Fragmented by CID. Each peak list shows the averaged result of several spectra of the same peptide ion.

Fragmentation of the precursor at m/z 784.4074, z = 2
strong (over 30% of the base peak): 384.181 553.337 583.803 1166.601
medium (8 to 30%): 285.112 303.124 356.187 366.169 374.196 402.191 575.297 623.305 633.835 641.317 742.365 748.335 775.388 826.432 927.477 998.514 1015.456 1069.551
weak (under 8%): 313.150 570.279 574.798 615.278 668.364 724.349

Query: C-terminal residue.
Arginine (R)

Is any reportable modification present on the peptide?
Nope.

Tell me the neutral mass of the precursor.
Neutral mass = 2 × (m/z − 1.00728) = 1566.800 Da.

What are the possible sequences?
ASGSVPAATGTDPPAIR, 99%

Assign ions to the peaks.
- 285.112: b4-H2O
- 303.124: b4
- 374.196: a5
- 384.181: b5-H2O
- 402.191: b5
- 553.337: y5
- 570.279: b7
- 574.798: y12-H2O 2+
- 575.297: y12-NH3 2+
- 583.803: y12 2+
- 623.305: b8-H2O
- 641.317: b8
- 668.364: y6
- 724.349: b9-H2O
- 742.365: b9
- 775.388: precursor-H2O 2+
- 826.432: y8
- 927.477: y9
- 998.514: y10
- 1015.456: b12
- 1069.551: y11
- 1166.601: y12

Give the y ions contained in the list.
y5, y6, y8, y9, y10, y11 and y12.

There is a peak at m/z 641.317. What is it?
m/z 641.317, ion b8, the first 8 residues (ASGSVPAA), charge 1+.

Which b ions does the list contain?
b4, b5, b7, b8, b9 and b12.